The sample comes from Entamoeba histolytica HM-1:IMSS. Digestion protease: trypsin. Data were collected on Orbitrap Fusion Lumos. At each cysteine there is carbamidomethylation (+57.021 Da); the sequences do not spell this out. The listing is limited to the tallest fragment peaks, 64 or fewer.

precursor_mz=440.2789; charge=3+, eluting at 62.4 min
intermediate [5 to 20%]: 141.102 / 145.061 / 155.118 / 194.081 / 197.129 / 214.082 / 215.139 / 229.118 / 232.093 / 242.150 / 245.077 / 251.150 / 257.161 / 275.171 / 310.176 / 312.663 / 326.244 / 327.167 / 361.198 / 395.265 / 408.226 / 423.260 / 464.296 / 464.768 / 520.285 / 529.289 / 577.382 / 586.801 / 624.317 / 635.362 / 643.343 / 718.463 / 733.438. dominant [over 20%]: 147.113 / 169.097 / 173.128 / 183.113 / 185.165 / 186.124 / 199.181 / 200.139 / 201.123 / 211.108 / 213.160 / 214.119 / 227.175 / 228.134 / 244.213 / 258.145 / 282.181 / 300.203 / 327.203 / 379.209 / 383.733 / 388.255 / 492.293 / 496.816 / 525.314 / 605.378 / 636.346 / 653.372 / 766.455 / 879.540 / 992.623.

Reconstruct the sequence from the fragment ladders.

Taking the precursor at m/z 440.2789 with its charge of 3+, we get a neutral mass of 1317.815 Da.

For the y series, read from the C-terminus and start from water plus a proton (19.018):
y1 147.113: +128.095 = K
y2 275.171: +128.058 = Q
y3 388.255: +113.084 = L/I
y4 525.314: +137.059 = H
y5 653.372: +128.058 = Q
y6 766.455: +113.083 = L/I
y7 879.540: +113.085 = L/I
y8 992.623: +113.083 = L/I
End of the y ladder to MH+: 326.20 = residues left unassigned

b series, N-terminal end first, starting from the mass of a proton (1.007):
b2 228.134: +227.127 = perhaps A + R, or L/I + N, or Q + V (order unknown)
b3 327.203: +99.069 = V

So far the sequence reads (227.127 Da)VLLLQHLQK, with masses in place of the unread parts. Any L could be I.

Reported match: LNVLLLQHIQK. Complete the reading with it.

LN accounts for the 227.127 gap (calc. 227.127).
Calculated mass 1317.813 Da; observed 1317.815 Da.

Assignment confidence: very strong, 99%
Fragment annotation: 147.113 = y1 | 185.165 = internal VL-28 | 186.124 = internal NV-28 | 199.181 = internal LL-28 | 200.139 = a2 | 211.108 = b2-17 | 213.160 = internal VL | 214.119 = internal NV | 227.175 = internal LL | 228.134 = b2 | 242.150 = internal LQ | 251.150 = internal HI | 257.161 = y2-18 | 258.145 = y2-17 | 275.171 = y2 | 310.176 = b3-17 | 326.244 = internal VLL | 327.203 = b3 | 379.209 = internal LQH | 383.733 = y6^2 | 388.255 = y3 | 423.260 = b4-17 | 492.293 = internal LLQH | 496.816 = y8^2 | 525.314 = y4 | 636.346 = y5-17 | 653.372 = y5 | 766.455 = y6 | 879.540 = y7 | 992.623 = y8